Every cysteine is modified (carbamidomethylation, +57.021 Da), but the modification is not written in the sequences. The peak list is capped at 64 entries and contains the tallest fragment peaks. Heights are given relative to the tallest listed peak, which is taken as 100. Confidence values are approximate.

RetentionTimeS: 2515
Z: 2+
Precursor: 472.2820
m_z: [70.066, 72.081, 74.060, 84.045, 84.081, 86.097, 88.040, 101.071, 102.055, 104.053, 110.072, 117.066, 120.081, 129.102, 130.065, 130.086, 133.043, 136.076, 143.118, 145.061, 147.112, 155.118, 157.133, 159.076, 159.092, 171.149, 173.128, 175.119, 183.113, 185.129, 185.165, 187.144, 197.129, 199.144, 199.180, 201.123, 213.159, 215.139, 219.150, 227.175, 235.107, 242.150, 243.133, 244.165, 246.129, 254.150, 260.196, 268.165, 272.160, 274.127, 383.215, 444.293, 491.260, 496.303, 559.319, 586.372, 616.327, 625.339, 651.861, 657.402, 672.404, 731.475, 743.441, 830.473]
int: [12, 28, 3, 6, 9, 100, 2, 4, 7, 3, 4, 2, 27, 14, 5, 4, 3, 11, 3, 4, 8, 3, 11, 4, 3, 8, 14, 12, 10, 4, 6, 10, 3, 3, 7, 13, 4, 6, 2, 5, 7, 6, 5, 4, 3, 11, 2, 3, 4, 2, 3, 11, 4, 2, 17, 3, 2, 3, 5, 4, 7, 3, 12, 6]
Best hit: LSAIDGVLR, 99%
Intensity explained: 54%
Precursor neutral mass: 942.549 Da
Labelled peaks: {"immonium V": 72.081, "immonium L/I": 86.097, "immonium D": 88.040, "AI-CO internal": 157.133, "SA internal": 159.076, "a2": 173.128, "y1": 175.119, "b2-H2O": 183.113, "AI internal": 185.129, "VL-CO internal": 185.165, "b2": 201.123, "VL internal": 213.159, "a3": 244.165, "b3-H2O": 254.150, "b3": 272.160, "y4": 444.293, "y5": 559.319, "y6": 672.404, "y7": 743.441, "y8": 830.473}

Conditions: The digest was prepared with trypsin.